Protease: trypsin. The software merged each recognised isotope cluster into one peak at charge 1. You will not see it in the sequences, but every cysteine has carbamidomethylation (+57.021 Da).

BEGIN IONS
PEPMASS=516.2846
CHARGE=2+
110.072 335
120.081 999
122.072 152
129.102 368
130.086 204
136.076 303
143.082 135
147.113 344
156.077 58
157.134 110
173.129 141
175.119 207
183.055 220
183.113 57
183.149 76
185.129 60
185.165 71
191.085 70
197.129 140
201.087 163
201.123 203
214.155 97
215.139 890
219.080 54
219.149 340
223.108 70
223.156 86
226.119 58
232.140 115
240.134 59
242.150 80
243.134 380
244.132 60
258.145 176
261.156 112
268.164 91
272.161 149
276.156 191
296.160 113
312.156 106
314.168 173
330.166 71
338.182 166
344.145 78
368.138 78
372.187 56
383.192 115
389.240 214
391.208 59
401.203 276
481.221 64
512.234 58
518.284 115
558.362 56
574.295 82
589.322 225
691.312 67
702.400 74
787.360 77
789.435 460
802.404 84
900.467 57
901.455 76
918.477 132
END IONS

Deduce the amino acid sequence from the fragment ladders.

The precursor has m/z 516.2846 and charge 2+, which gives a neutral mass of 1030.555 Da.

Here is the y series, read from the C-terminus and starting from water plus a proton (19.018):
y1 147.113: +128.095 = K
y2 276.156: +129.043 = E
y3 389.240: +113.084 = L/I
y4 518.284: +129.044 = E
y5 589.322: +71.038 = A
y6 702.400: +113.078 = L/I
y7 789.435: +87.035 = S
y8 918.477: +129.042 = E
Last y -> MH+ (whole peptide): 113.08 = L/I

Take a proton (1.007) as the start and read the b series from the N-terminus:
b2 243.134: +242.127 = a gap consistent with E + L/I, or K + N
b3 330.166: +87.032 = S

Match: LESLAEIEK, calculated mass 1030.555 Da. The masses do not tell L from I, so that choice is not read from the ladders.

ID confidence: near certain, 99%
Explained peaks:
129.102,y(1)-18
130.086,y(1)-17
147.113,y(1)
215.139,a(2)
243.134,b(2)
258.145,y(2)-18
272.161,internal-SLA
276.156,y(2)
312.156,b(3)-18
330.166,b(3)
389.240,y(3)
401.203,internal-ESLA
518.284,y(4)
589.322,y(5)
702.400,y(6)
789.435,y(7)
900.467,y(8)-18
901.455,y(8)-17
918.477,y(8)